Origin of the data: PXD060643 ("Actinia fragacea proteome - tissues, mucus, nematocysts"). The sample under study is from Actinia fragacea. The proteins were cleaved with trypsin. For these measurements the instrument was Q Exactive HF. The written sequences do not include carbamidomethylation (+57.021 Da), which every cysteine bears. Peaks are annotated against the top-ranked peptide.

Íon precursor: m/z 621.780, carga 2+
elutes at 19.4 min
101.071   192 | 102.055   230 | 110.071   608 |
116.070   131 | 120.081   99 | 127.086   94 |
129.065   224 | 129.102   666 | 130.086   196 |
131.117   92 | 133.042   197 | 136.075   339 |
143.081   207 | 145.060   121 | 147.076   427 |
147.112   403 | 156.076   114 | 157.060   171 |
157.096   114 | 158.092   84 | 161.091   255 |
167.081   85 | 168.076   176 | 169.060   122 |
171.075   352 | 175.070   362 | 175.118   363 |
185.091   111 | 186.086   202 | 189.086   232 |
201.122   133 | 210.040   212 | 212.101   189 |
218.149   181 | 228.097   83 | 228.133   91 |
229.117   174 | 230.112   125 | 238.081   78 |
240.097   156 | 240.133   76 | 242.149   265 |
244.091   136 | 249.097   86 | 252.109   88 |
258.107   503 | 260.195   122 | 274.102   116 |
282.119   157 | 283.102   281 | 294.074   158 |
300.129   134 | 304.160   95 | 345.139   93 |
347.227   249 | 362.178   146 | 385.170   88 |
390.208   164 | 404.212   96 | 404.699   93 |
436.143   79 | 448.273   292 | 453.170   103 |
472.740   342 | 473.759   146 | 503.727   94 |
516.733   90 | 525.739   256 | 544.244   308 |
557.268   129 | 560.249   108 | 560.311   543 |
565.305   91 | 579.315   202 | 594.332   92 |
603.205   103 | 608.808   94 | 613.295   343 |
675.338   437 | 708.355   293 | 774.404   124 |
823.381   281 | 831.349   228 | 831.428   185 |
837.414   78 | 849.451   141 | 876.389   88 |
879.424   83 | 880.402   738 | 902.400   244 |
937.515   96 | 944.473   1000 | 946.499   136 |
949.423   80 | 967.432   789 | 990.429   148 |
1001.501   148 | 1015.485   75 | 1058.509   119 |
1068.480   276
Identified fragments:
102.055,Imm-E
129.102,y1-H2O
130.086,y1-NH3
147.076,a2
147.112,y1
157.060,b2-H2O
175.070,b2
258.107,b3-H2O
260.195,y2
345.139,b4-H2O
347.227,y3
448.273,y4
525.739,y10-H2O++
579.315,y5
708.355,y6
823.381,y7
880.402,y8
949.423,y9-H2O
967.432,y9
1068.480,y10
Best candidate: SSTSGDEMTSLK
Confidence in the match: 99%
Modifications: none | Monoisotopic mass: 1241.5445 Da | Share of listed intensity explained: 32% | Backbone bonds with an ion: 10 of 11 | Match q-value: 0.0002 | Observed mass: 1241.545 Da | Specificity: one end was not made by the enzyme | Order not fixed by the main ion series: none